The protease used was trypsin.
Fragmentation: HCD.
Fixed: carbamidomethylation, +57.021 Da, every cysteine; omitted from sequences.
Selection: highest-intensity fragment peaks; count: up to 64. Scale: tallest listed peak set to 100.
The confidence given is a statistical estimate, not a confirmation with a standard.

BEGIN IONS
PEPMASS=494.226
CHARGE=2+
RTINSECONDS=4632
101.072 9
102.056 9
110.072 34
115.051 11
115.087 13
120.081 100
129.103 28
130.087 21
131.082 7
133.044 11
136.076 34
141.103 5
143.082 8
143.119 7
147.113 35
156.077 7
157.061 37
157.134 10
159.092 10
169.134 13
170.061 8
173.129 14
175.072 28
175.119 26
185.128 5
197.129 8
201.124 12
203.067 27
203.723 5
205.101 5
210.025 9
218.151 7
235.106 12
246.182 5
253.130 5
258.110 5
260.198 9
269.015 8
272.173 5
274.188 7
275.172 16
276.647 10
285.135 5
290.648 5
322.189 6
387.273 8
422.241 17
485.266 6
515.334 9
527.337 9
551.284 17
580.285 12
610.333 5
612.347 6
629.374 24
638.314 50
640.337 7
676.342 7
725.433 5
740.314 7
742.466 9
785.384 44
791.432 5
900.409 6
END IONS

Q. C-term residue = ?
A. Lysine [K].

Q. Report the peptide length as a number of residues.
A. The peptide has 9 residues.

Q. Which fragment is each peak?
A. y1 +K at 147.113, y2 +A at 218.151, y3 +G at 275.172, y4 +F at 422.241, y5 +E at 551.284, y6 +S at 638.314, y7 +F at 785.384, y8 +D at 900.409, b2 +SD at 203.067, y1-H2O at 129.103, y1-NH3 at 130.087, y2-NH3 at 201.124, a2 at 175.072, int. FS at 235.106, immonium E at 102.056, immonium F at 120.081

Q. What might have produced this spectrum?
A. SDFSEFGAK
Assignment confidence: 99%
Not ruled out: none close

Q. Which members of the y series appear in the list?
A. y1, y2, y3, y4, y5, y6, y7 and y8.